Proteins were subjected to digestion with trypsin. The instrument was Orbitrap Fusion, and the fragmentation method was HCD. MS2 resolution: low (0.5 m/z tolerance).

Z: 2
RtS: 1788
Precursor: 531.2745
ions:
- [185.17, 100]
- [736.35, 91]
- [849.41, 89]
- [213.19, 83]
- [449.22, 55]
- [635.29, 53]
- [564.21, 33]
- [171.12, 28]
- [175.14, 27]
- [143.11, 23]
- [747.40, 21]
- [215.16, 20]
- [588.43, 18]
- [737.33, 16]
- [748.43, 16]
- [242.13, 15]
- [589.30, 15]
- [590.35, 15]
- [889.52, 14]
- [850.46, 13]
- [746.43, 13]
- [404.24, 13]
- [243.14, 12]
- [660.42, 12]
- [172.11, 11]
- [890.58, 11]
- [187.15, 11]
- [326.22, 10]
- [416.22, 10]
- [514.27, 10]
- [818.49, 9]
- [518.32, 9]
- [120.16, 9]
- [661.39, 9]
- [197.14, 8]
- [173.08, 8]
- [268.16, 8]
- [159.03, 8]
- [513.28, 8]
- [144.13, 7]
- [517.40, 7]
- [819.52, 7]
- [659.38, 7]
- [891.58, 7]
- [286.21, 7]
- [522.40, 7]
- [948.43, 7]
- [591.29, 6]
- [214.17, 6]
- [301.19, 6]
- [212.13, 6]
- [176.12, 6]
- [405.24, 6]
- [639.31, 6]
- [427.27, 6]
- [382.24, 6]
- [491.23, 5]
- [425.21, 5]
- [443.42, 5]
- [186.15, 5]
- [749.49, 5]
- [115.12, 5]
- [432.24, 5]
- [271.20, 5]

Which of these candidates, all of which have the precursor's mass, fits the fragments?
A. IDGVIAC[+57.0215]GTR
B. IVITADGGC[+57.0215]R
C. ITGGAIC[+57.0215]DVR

B, i.e. IVITADGGC[+57.0215]R. Matched b and y ions stand at 4 for A, 11 for B and 4 for C.

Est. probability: 99%
Ions assigned:
175.14 y_1
185.17 a_2
213.19 b_2
326.22 b_3
425.21 y_8++
427.27 b_4
432.24 y_4-NH3
449.22 y_4
522.40 precursor-H2O++
564.21 y_5
635.29 y_6
736.35 y_7
737.33 y_7 13C
849.41 y_8
850.46 y_8 13C
948.43 y_9